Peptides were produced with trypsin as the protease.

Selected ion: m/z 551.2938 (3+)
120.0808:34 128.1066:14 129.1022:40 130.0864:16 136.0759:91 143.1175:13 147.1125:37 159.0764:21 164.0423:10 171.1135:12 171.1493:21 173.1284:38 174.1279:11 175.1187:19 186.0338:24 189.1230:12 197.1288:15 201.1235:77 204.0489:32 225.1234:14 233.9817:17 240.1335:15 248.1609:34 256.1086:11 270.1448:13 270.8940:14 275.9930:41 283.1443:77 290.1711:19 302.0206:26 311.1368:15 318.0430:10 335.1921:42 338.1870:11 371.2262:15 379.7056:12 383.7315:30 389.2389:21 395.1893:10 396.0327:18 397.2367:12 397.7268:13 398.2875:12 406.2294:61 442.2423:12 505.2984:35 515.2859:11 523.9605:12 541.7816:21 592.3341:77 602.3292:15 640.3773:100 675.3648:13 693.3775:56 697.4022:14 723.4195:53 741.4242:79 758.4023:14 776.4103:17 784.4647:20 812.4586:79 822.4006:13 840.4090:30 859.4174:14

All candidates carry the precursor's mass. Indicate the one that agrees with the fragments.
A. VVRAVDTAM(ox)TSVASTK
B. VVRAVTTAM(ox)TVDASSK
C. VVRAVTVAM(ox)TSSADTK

Candidate A: VVRAVDTAM(ox)TSVASTK. Tally of matched b and y ions: 11 for A, 1 for B and 2 for C.

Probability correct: 0.99
Peak identities: 147.1125 = y1, 248.1609 = y2, 335.1921 = y3, 406.2294 = y4, 505.2984 = y5, 592.3341 = y6, 693.3775 = y7, 840.4090 = y8, 640.3773 = b6, 741.4242 = b7, 812.4586 = b8, 129.1022 = y1-H2O, 130.0864 = y1-NH3, 675.3648 = y7-H2O, 338.1870 = y7-H2O 2+, 776.4103 = y8-CH4SO, 822.4006 = y8-H2O, 723.4195 = b7-H2O, 397.7268 = b8-H2O 2+, 171.1493 = a2, 784.4647 = a8, 143.1175 = int(AV-CO), 159.0764 = int(AS), 171.1135 = int(AV), 442.2423 = int(RAVD)